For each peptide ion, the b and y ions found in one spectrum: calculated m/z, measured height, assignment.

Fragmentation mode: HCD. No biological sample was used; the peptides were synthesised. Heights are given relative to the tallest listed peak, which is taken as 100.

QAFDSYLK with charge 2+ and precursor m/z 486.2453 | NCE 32
147.113=83 [y1]; 200.103=11 [b2]; 260.197=54 [y2]; 386.697=15 [y6^2]; 423.260=20 [y3]; 510.292=68 [y4]
625.319=100 [y5]; 772.388=67 [y6]; 843.425=19 [y7]

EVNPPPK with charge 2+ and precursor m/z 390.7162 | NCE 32
147.113=15 [y1]; 219.639=6 [y4^2]; 229.118=6 [b2]; 244.166=46 [y2]; 341.218=100 [y3]; 438.271=86 [y4]
552.314=20 [y5]

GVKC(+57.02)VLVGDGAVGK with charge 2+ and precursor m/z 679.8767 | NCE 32
147.113=12 [y1]; 157.097=2 [b2]; 204.134=56 [y2]; 285.192=10 [b3]; 303.203=27 [y3]; 374.240=5 [y4]
431.261=43 [y5]; 445.223=42 [b4]; 544.291=29 [b5]; 546.288=9 [y6]; 601.832=81 [y12^2]; 603.310=100 [y7]
651.366=5 [y13^2]; 657.375=20 [b6]; 702.378=64 [y8]; 756.444=18 [b7]; 813.465=3 [b8]; 815.462=89 [y9]
914.531=61 [y10]; 928.492=5 [b9]; 1056.551=16 [b11]; 1074.561=89 [y11]; 1155.619=8 [b12]; 1202.656=9 [y12]

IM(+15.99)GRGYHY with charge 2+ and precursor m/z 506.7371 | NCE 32
182.081=39 [y1]; 261.127=9 [b2]; 319.140=52 [y2]; 347.671=3 [b6^2]; 376.677=7 [y6^2]; 416.200=100 [b7^2]
450.195=49 [y7^2]; 474.249=6 [b4]; 482.203=3 [y3]; 531.271=4 [b5]; 539.225=5 [y4]; 694.334=92 [b6]
695.326=28 [y5]; 752.347=73 [y6]; 831.393=33 [b7]; 899.383=54 [y7]

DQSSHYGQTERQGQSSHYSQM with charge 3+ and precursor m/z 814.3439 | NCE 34
150.058=18 [y1]; 244.093=65 [b2]; 278.117=28 [y2]; 331.125=15 [b3]; 365.149=18 [y3]; 528.212=12 [y4]
555.216=56 [b5]; 718.279=31 [b6]; 801.848=19 [b14^2]; 845.364=41 [b15^2]; 862.376=38 [y15^2]; 888.880=68 [b16^2]
943.908=100 [y16^2]; 957.410=65 [b17^2]; 1012.437=28 [y17^2]; 1038.941=27 [b18^2]; 1082.457=27 [b19^2]; 1099.469=29 [y19^2]

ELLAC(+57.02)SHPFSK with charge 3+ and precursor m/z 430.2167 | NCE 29
147.113=8 [y1]; 234.145=14 [y2]; 239.637=3 [y4^2]; 243.134=7 [b2]; 308.166=4 [y5^2]; 351.682=8 [y6^2]
381.213=5 [y3]; 431.697=65 [y7^2]; 467.216=100 [y8^2]; 478.266=62 [y4]; 523.758=27 [y9^2]; 615.325=11 [y5]
702.357=33 [y6]; 862.388=22 [y7]; 933.425=12 [y8]

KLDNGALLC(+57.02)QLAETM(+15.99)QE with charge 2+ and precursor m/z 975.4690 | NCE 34
148.060=7 [y1]; 242.186=8 [b2]; 276.119=100 [y2]; 357.213=21 [b3]; 413.245=7 [b8^2]; 423.154=91 [y3]
493.260=7 [b9^2]; 524.202=49 [y4]; 528.278=8 [b5]; 557.290=16 [b10^2]; 599.315=37 [b6]; 613.832=11 [b11^2]
649.350=4 [b12^2]; 653.245=6 [y5]; 712.399=58 [b7]; 713.872=1 [b13^2]; 724.282=12 [y6]; 764.395=5 [b14^2]
825.483=59 [b8]; 837.366=7 [y7]; 965.424=3 [y8]; 985.514=21 [b9]; 1113.572=26 [b10]; 1125.455=2 [y9]
1226.656=23 [b11]; 1297.693=16 [b12]

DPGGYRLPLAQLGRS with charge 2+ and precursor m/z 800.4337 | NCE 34
106.050=1 [y1]; 213.087=1 [b2]; 262.151=1 [y2]; 270.108=1 [b3]; 319.172=1 [y3]; 327.130=1 [b4]
380.193=1 [b7^2]; 432.257=1 [y4]; 485.261=1 [b9^2]; 490.193=1 [b5]; 520.780=1 [b10^2]; 560.315=1 [y5]
584.809=1 [b11^2]; 631.352=1 [y6]; 665.883=1 [y12^2]; 694.394=1 [y13^2]; 742.920=100 [y14^2]; 744.436=1 [y7]
747.912=1 [b14^2]; 759.378=1 [b7]; 841.489=3 [y8]; 954.573=1 [y9]; 969.515=1 [b9]; 1040.552=1 [b10]
1168.611=1 [b11]